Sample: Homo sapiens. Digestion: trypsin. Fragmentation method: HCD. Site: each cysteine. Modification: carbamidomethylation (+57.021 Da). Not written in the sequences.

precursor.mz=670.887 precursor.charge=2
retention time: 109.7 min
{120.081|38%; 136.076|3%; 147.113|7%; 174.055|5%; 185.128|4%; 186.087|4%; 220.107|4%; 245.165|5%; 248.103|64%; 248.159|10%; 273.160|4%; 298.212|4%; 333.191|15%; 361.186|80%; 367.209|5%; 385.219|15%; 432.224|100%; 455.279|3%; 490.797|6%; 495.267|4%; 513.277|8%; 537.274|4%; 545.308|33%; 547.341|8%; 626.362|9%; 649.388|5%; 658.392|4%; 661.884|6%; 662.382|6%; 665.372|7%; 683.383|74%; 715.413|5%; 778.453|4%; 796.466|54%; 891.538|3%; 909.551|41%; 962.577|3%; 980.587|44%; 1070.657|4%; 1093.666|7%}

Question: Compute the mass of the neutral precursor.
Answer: 1339.759 Da, the result of (m/z minus 1.00728) times 2.

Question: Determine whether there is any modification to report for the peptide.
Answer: Yes. To be listed: carbamylation on the N-terminus.

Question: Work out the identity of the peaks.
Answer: 147.113 = y1, 248.159 = y2, 385.219 = y3, 513.277 = y4, 626.362 = y5, 683.383 = y6, 796.466 = y7, 909.551 = y8, 455.279 = y8^2, 980.587 = y9, 490.797 = y9^2, 1093.666 = y10, 547.341 = y10^2, 248.103 = b2, 361.186 = b3, 432.224 = b4, 545.308 = b5, 658.392 = b6, 715.413 = b7, 367.209 = y3-H2O, 495.267 = y4-H2O, 665.372 = y6-H2O, 778.453 = y7-H2O, 891.538 = y8-H2O, 962.577 = y9-H2O, 220.107 = a2, 333.191 = a3, 661.884 = precursor-H2O^2, 185.128 = int. LA, 298.212 = int. LAL, 120.081 = imm F, 662.382 = precursor-H2O^2 M+1

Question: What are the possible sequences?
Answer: (+43.01)-GFLALLGLQHTK - 0.99

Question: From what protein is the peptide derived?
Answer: Ras-responsive element-binding protein 1 (RREB1, Q92766), residues 362 to 373.